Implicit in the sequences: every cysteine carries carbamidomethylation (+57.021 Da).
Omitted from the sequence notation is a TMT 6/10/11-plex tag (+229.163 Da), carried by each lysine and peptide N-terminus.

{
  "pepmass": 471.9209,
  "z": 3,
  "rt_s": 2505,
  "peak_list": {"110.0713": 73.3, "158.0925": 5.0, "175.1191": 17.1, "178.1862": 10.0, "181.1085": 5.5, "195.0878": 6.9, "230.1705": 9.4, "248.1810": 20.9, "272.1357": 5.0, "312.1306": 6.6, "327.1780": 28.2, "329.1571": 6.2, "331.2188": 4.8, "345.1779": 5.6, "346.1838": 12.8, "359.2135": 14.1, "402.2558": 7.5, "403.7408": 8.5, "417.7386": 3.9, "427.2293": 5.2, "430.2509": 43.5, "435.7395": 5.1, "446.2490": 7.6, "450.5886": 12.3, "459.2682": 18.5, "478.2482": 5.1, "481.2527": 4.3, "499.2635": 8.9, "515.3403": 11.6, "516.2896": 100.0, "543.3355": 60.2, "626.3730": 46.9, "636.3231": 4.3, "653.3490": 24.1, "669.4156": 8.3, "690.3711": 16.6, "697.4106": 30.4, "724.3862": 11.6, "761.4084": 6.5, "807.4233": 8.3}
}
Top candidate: EALM(ox)AHGLGNR, 99%
Chemical formula: C56[13C]4H101N18[15N]O18S | Bonds covered: 9 of 10 | Taxon: Homo sapiens | Observed mass: 1412.741 Da | Residues whose order the peaks leave open: G9-N10
Peak annotations: 175.1191 = y(1) +R, 346.1838 = y(3) +GN, 459.2682 = y(4) +L, 516.2896 = y(5) +G, 653.3490 = y(6) +H, 327.1780 = y(6)^2+, 724.3862 = y(7) +A, 359.2135 = b(1) +E, 430.2509 = b(2) +A, 543.3355 = b(3) +L, 690.3711 = b(4) +M(ox), 761.4084 = b(5) +A, 478.2482 = b(7)^2+ +HG, 158.0925 = y(1)-NH3, 272.1357 = y(2)-NH3, 329.1571 = y(3)-NH3, 499.2635 = y(5)-NH3, 636.3231 = y(6)-NH3, 807.4233 = y(8)-CH4SO, 626.3730 = b(4)-CH4SO, 697.4106 = b(5)-CH4SO, 331.2188 = a(1), 402.2558 = a(2), 515.3403 = a(3), 450.5886 = p-CH4SO^3+, 195.0878 = int(HG), 110.0713 = imm H, 230.1705 = cleaved tag

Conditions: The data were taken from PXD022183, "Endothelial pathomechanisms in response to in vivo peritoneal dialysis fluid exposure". Sample origin: Homo sapiens. Digestion of the proteins employed trypsin. Instrument: Q Exactive, HCD.